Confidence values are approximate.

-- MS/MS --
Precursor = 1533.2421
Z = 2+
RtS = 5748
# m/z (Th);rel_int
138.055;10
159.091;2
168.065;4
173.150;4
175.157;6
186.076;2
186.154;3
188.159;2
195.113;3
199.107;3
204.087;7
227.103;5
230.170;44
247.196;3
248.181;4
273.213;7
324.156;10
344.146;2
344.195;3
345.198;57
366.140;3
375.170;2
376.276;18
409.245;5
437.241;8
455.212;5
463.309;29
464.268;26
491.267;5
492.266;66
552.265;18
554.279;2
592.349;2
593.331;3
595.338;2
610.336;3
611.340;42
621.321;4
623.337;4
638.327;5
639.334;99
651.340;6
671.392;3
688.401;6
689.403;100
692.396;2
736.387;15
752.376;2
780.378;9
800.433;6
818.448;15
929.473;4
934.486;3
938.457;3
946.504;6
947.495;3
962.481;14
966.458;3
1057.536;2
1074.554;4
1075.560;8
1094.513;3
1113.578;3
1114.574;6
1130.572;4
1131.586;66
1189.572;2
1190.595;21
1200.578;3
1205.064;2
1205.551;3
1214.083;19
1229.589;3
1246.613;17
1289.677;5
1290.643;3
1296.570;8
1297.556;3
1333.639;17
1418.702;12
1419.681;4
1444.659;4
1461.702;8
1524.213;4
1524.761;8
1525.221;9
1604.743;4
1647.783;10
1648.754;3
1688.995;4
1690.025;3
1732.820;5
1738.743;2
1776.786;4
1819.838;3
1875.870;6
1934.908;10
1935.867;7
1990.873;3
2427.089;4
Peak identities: 159.091 -> W immonium; 195.113 -> internal PP; 199.107 -> internal PE-CO; 227.103 -> internal PE; 230.170 -> whole tag; 324.156 -> internal PPE; 344.146 -> internal DVE; 345.198 -> b1+; 376.276 -> y1+; 437.241 -> internal PPEI; 455.212 -> internal PEID; 463.309 -> y2+; 464.268 -> a2+; 492.266 -> b2+; 552.265 -> internal PPEID; 554.279 -> internal PEIDV; 592.349 -> y3+; 611.340 -> a3+; 621.321 -> b3-H2O+; 639.334 -> b3+; 671.392 -> y4-H2O+; 689.403 -> y4+; 736.387 -> b4+; 800.433 -> y5-H2O+; 818.448 -> y5+; 929.473 -> y6-NH3+; 934.486 -> a6+; 938.457 -> y14++; 946.504 -> y6+; 962.481 -> b6+; 1074.554 -> y7+; 1075.560 -> b7+; 1113.578 -> y8-H2O+; 1131.586 -> y8+; 1190.595 -> b8+; 1205.064 -> y19-H2O++; 1214.083 -> y19++; 1229.589 -> y9-NH3+; 1246.613 -> y9+; 1333.639 -> y10+; 1418.702 -> b10+; 1461.702 -> y11+; 1647.783 -> y12+; 1934.908 -> b14+
Match: (+229.16)-DFFPPEIDVEWQSN(+0.98)GQQEPESK(+229.16)
Probability: 0.99
Also possible: n/a
Mods: a TMT 6/10/11-plex tag on the N-terminus, deamidation on N14 and a TMT 6/10/11-plex tag on K22; Elemental formula: C132[13C]8H203N29[15N]2O46; Calculated monoisotopic mass: 3064.4708 Da; Precursor error: -0.4 ppm; Matched intensity: 78%; Residues the ladder does not order: P5-E6, V9-E10

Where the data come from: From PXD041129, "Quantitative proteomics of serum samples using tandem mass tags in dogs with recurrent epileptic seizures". Sampled organism(s): Canis lupus. For digestion, trypsin was used. Instrument for these spectra: Q Exactive.